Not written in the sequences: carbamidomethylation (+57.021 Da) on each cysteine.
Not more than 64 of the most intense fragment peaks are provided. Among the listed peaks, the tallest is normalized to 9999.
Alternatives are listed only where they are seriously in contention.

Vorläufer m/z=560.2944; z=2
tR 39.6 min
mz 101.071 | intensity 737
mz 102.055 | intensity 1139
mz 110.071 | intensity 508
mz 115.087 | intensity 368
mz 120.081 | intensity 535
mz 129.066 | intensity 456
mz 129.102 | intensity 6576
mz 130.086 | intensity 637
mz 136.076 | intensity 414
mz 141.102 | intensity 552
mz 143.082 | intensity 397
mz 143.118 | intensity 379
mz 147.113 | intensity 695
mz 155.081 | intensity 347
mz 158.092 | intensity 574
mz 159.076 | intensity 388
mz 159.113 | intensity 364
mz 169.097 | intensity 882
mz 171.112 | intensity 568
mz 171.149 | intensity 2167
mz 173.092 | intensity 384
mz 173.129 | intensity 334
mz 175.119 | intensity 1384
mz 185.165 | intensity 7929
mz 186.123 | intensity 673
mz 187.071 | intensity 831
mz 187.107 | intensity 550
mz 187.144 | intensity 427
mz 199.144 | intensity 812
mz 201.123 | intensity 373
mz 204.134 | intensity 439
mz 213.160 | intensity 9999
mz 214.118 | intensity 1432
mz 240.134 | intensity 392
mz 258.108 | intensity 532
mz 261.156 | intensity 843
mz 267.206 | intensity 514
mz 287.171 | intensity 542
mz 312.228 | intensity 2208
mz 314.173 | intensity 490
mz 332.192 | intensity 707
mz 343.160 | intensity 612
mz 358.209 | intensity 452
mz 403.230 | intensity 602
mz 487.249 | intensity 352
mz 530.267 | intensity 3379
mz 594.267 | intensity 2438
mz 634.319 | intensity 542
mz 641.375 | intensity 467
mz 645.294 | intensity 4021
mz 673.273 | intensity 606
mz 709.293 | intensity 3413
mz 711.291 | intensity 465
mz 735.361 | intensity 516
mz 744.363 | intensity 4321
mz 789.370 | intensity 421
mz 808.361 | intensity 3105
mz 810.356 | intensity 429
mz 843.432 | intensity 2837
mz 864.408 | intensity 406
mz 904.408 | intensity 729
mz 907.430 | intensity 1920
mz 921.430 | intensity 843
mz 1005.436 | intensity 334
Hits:
- VLVVDGGASM[Oxidation]R - 0.99
Precursor mass error: -1.0 ppm | Explained intensity: 57% | Bonds covered: 5 of 10 | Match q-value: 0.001 | Residues the ladder does not order: V1-L2, G6-M10
What each peak is:
m/z 175.119: y1
m/z 594.267: y6
m/z 709.293: y7
m/z 808.361: y8
m/z 907.430: y9
m/z 213.160: b2
m/z 312.228: b3
m/z 158.092: y1-NH3
m/z 530.267: y6-CH4SO
m/z 645.294: y7-CH4SO
m/z 744.363: y8-CH4SO
m/z 843.432: y9-CH4SO
m/z 185.165: a2
m/z 314.173: internal VVD

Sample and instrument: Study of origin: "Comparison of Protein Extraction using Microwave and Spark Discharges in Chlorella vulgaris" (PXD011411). The sample was prepared from Chlorella vulgaris. Sample details: material: whole cells; treatment: spark discharge; extract: pellet; time: directly processed. Proteolysis was carried out with trypsin. Mass spectrometer Q Exactive, fragmentation HCD.